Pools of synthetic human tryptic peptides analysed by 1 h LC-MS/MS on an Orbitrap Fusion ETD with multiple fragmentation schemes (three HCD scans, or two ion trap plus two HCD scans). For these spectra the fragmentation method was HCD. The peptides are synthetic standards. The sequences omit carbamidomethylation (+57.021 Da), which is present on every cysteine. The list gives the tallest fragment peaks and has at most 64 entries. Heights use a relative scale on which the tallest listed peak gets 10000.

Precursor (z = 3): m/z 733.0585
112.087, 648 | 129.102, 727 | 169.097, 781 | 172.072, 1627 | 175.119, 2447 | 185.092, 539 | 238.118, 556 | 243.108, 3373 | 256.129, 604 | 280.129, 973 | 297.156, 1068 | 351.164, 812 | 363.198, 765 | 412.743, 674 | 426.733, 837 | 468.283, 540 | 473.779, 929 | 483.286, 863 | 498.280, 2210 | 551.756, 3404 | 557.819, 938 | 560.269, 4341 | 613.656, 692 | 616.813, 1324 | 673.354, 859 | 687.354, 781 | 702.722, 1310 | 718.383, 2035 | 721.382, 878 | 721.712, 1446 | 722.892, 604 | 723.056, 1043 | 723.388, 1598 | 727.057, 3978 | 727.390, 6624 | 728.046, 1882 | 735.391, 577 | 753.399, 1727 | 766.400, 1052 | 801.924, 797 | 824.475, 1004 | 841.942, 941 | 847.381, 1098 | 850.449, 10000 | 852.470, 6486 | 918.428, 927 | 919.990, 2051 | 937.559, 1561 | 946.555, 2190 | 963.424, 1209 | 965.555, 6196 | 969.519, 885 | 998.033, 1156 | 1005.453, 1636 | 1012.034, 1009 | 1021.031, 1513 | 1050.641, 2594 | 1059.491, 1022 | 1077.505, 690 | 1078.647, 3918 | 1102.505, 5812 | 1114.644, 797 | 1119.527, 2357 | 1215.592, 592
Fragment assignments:
ion	m/z
y16(2+)	850.449
p-NH3(3+)	727.390
b9	852.470
b10	965.555
y10-NH3	1102.505
y10(2+)	560.269
p-H2O(3+)	727.057
b11	1078.647
y10-NH3(2+)	551.756
b3	243.108
a11	1050.641
y1	175.119
y10	1119.527
b5	498.280
y17-NH3(2+)	919.990
b8	753.399
y9-NH3	1005.453
b2	172.072
a10	937.559
y11(2+)	616.813
y7-NH3	847.381
y14(2+)	766.400
b20(2+)	1012.034
a9	824.475
y16-NH3(2+)	841.942
y8-NH3	918.428
y18-NH3(2+)	969.519
b10(2+)	483.286
y12(2+)	673.354
b9(2+)	426.733
y15(2+)	801.924
internal-PA	169.097
y6-NH3	687.354
y3	363.198
imm(R-NH3)	112.087
y13(2+)	722.892
internal-PAS	256.129
y11-NH3	1215.592
b8-H2O	735.391
internal-PAS-H2O	238.118
internal-PASVL	468.283
internal-PS	185.092
Putative peptide: GNAVRPASVLLPSACGQRTSR (confidence 0.99)
PTMs: only the fixed ones
Molecular formula: C90H157N33O29S
Theoretical neutral mass: 2196.1546 Da
Error: -0.4 ppm
Explained intensity: 78%
Measured neutral mass: 2196.154 Da
Stretches of unproven order: G1-N2, V4-R5, P12-R18, T19-S20